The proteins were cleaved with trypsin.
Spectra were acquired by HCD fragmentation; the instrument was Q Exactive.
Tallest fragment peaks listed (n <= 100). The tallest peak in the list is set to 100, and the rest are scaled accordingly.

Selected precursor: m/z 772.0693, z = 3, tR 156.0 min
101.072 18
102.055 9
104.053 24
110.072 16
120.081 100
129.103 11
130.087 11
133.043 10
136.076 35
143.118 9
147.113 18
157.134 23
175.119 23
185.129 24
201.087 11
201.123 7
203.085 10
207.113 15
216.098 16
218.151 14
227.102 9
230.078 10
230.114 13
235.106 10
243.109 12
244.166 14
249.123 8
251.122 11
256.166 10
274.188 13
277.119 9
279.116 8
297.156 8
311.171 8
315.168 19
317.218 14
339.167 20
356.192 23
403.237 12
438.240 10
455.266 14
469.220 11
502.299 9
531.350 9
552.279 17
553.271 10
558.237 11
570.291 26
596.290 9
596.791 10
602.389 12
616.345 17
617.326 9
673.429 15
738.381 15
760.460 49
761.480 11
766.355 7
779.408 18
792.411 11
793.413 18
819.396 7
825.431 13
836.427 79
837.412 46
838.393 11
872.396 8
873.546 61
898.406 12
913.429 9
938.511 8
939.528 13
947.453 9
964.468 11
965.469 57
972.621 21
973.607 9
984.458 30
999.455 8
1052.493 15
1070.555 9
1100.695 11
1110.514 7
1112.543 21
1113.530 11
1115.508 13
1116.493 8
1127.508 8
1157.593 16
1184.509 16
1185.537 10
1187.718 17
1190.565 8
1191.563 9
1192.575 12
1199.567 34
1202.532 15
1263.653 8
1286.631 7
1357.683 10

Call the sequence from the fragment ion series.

Precursor record: m/z 772.0693 | charge 3+ | neutral mass 2313.186 Da.

y series read C-terminus first; origin at water plus a proton (19.018):
y1 147.113: +128.095 = K
y2 218.151: +71.038 = A
y3 317.218: +99.067 = V
y5 531.350: +214.132 = possibly L/I + T
y6 602.389: +71.039 = A
y7 673.429: +71.040 = A
y8 760.460: +87.031 = S
y9 873.546: +113.086 = L/I
y10 972.621: +99.075 = V
y12 1187.718: +215.097 = possibly N + T, or Q + S
Last y ion to whole peptide (MH+): 1126.48 = a stretch that the mass alone does not identify

b ions, from the N-terminus, starting at a proton (1.007):
b2 243.109: +242.102 = possibly N + Q
b3 356.192: +113.083 = L/I
b4 455.266: +99.074 = V
b5 570.291: +115.025 = D
b7 738.381: +168.090 = possibly A + P
b8 898.406: +160.025 = C(+57.02)
b9 999.455: +101.049 = T
b10 1127.508: +128.053 = Q

The steps fix [gap 242.102]LVD[gap 168.090]C(cam)TQ[gap 215.097]VLSAA[gap 214.132]VAK, where a mass stands for residues that they leave open. Read L as L or I.

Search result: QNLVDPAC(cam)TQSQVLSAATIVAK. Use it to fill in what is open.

242.102 Da is QN, whose residues add up to 242.102.
168.090 Da is PA, whose residues add up to 168.090.
215.097 Da is SQ, whose residues add up to 215.091.
214.132 Da is TI, whose residues add up to 214.132.
Peptide mass: 2313.200 Da (calculated).

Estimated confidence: 90%
Fragment ions: [(101.072, "a1"), (129.103, "y1-H2O"), (130.087, "y1-NH3"), (133.043, "imm C(cam)"), (147.113, "y1"), (201.123, "y2-NH3"), (218.151, "y2"), (230.114, "internal SAA"), (243.109, "b2"), (297.156, "internal SQV-H2O"), (315.168, "internal SQV"), (317.218, "y3"), (339.167, "b3-NH3"), (356.192, "b3"), (438.240, "b4-NH3"), (455.266, "b4"), (531.350, "y5"), (552.279, "b5-H2O"), (553.271, "b5-NH3"), (558.237, "internal PAC(cam)TQ"), (570.291, "b5"), (602.389, "y6"), (673.429, "y7"), (738.381, "b7"), (760.460, "y8"), (873.546, "y9"), (898.406, "b8"), (972.621, "y10"), (999.455, "b9"), (1127.508, "b10"), (1187.718, "y12")]